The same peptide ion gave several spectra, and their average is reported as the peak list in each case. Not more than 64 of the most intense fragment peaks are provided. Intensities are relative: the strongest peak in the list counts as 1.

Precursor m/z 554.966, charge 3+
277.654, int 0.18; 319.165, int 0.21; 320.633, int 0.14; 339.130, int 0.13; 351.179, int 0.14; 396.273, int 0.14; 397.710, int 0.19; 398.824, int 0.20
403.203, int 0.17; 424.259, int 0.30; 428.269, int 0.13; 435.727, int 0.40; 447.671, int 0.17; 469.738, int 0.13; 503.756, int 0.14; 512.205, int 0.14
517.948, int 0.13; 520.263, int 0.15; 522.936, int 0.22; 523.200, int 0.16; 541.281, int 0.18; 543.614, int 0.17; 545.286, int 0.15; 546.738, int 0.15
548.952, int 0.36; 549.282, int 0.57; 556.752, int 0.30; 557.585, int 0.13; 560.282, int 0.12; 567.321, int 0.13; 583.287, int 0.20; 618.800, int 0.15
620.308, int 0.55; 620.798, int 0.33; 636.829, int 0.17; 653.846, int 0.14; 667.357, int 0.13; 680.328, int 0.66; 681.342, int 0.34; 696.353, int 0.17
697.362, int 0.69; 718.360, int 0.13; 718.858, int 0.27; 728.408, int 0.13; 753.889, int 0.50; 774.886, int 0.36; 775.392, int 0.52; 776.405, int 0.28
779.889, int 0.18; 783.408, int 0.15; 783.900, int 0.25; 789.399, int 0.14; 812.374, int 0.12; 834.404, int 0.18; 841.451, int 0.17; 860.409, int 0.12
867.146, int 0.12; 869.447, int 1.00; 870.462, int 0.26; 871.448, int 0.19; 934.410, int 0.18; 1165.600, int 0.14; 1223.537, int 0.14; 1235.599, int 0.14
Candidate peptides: {"PLGRPFGSGPPGDRPR": "90%"}
Modified residues: none; Elemental formula: C73H115N25O20; Calculated monoisotopic mass: 1661.8750 Da; Cleavages seen: 7 of 15
Assignments:
397.710: y7^2
424.259: b4
428.269: y3
469.738: y9^2
548.952: prec-18^3
549.282: prec-17^3
583.287: y5-17
620.308: y12^2
680.328: y6-17
681.342: y6-17 13C
696.353: b14^2
697.362: y6
718.360: y14-17^2
774.886: y15-17^2
775.392: y15-17^2 13C
776.405: y7-18
783.408: y15^2
783.900: y15^2 13C
834.404: y8-17
841.451: a9
869.447: b9
870.462: b9 13C
1235.599: b13

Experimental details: Material from Zea mays was analysed. These are CID spectra.